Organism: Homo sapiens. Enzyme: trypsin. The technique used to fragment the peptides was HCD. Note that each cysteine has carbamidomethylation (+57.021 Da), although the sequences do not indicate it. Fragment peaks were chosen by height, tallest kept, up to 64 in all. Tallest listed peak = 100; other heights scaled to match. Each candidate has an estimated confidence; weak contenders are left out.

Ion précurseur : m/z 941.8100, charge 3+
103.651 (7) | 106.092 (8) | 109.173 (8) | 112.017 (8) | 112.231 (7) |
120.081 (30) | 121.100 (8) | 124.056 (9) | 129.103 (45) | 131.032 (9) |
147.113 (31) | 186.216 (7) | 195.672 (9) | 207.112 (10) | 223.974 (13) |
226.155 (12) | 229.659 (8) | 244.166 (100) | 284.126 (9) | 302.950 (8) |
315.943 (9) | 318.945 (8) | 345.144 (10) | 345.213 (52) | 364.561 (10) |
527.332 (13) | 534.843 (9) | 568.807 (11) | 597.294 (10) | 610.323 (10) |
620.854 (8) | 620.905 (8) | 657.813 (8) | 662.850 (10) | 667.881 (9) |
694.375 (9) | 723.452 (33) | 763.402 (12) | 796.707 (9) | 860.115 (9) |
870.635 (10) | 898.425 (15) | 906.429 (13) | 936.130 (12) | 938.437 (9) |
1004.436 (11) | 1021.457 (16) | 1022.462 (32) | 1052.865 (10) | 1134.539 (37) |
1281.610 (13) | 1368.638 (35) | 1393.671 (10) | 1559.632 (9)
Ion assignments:
- y2+, 244.17
- y3+, 345.21
- y1-H2O+, 129.10
- y10+, 1134.54
- y12+, 1368.64
- b7+, 723.45
- y1+, 147.11
- F immonium, 120.08
- y9+, 1021.46
- b5+, 527.33
- y8+, 906.43
- y11+, 1281.61
- b15-NH3++, 763.40
- precursor-NH3+++, 936.13
- y2-H2O+, 226.16
- y9-NH3+, 1004.44
- b11-H2O++, 568.81
- b13-H2O++, 662.85
Best hit: RVALSPVTENSTSLSFLDSCNSLTPK (strong)
PTMs: only the fixed ones; Precursor error: -1.4 ppm; Explained intensity: 58%; Protein: Myb-related protein B (MYBL2, P10244); Residues: 417-442; Species: Homo sapiens; Residues whose order the peaks leave open: R1-S5, P6-V7, T8-L14, S19-L23